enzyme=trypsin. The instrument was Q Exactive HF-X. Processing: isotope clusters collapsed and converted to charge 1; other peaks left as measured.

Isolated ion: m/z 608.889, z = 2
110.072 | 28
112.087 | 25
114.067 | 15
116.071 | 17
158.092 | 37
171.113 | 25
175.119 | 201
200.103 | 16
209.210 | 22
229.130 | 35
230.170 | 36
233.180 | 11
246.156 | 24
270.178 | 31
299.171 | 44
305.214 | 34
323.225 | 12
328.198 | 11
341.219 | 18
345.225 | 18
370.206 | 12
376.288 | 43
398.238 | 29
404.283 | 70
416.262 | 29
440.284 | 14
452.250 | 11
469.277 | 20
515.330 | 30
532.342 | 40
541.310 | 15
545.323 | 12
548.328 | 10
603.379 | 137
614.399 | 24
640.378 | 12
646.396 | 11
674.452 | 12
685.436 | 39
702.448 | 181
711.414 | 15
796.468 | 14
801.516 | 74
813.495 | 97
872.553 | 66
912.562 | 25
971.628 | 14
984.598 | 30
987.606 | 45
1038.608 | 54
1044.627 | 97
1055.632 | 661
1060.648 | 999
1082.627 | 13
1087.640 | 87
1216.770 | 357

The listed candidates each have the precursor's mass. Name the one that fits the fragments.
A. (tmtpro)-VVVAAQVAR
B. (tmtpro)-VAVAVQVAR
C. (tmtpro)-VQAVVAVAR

(tmtpro)-VQAVVAVAR, candidate C. Compare the matched b and y ions: 7 for A, 7 for B and 15 for C.

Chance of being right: 0.99
Identified fragments: {"parent": 1216.770, "y1": 175.119, "b4": 702.448, "b3": 603.379, "y8": 813.495, "b5": 801.516, "b1": 404.283, "b6": 872.553, "internal-QAV": 299.171, "a1": 376.288, "b2": 532.342, "y7": 685.436, "y1-NH3": 158.092, "y2-NH3": 229.130, "cleaved tag": 305.214, "y5": 515.330, "internal-QAVV": 398.238, "y4": 416.262, "imm. R-NH3": 112.087, "y2": 246.156, "y6": 614.399, "internal-AVVA": 341.219, "y3": 345.225, "y8-NH3": 796.468, "b7": 971.628, "a4": 674.452, "y3-NH3": 328.198}